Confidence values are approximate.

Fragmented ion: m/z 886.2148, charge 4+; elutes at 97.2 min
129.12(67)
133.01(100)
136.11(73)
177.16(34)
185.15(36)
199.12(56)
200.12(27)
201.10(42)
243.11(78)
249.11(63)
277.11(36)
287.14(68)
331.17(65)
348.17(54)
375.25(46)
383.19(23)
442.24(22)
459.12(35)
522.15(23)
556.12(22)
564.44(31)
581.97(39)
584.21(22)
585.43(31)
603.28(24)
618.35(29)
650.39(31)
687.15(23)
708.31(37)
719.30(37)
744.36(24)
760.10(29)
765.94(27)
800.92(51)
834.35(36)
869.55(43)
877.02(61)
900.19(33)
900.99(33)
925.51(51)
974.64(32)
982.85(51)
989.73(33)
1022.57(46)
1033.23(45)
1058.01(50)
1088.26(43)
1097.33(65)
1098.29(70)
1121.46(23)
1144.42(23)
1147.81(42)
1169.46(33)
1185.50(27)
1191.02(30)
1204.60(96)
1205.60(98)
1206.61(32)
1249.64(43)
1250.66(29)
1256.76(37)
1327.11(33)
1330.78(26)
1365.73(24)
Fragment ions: 564.44 -> y4+, 1204.60 -> y10+, 603.28 -> y10++, 900.99 -> y15++, 982.85 -> y16++, 1033.23 -> y17++, 1097.33 -> y18++, 185.15 -> b2+, 556.12 -> b5+, 719.30 -> b6+, 581.97 -> b10++, 1249.64 -> b11+, 1169.46 -> b20++, 1144.42 -> b10-H2O+, 1330.78 -> b12-H2O+, 136.11 -> Imm-Y, 1250.66 -> b11+ 13C
Likeliest peptide: IASHFYITNDSVQTYNQLLKPTLSEIELFR via the M+1 peak
Reliability: highly likely, 85%
Other candidates: none close
Molecular formula: C162H250N40O49
Share of listed intensity explained: 26%
Bond coverage: 11 of 29
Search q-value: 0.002
Observed mass: 3540.830 Da (M+1 peak)

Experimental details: The analysed material came from Xenopus laevis. Recorded for this sample: material: egg extract; extract: biotinylated H3.3 N-terminal tail peptide pull-down, streptavidin beads. Proteins were digested with trypsin. Peptides were fragmented with HCD and the spectra were recorded on Orbitrap Fusion. Fragments were measured at unit resolution, so match them within 0.5 m/z.